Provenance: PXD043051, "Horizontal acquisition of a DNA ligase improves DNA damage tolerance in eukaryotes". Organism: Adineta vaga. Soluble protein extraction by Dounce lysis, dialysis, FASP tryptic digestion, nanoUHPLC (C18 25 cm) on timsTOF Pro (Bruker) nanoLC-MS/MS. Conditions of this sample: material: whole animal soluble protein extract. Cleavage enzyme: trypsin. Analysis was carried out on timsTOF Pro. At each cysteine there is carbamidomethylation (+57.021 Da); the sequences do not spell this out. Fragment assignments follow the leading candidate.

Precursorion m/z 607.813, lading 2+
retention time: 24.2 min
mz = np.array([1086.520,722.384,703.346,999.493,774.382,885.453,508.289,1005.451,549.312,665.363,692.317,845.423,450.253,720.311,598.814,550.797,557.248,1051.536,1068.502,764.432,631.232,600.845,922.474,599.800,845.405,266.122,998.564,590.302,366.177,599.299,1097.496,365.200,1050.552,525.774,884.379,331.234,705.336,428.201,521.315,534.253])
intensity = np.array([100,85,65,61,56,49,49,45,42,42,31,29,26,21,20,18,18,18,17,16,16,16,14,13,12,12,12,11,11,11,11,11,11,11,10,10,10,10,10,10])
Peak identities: 508.29 y4+ | 722.38 y6+ | 885.45 y7+ | 999.49 y8+ | 1086.52 y9+ | 1068.50 y9-H2O+ | 598.81 parent-H2O++ | 599.30 parent-NH3++ | 599.80 parent-NH3++ isotope
Leading candidate: KSNYDVYIGR (prob. 0.99)
Mods: none; Molecular formula: C54H83N15O17; Monoisotopic mass: 1213.6091 Da; Backbone bonds with an ion: 5 of 9; Order not shown by the fragments: D5-V6, Y7-R10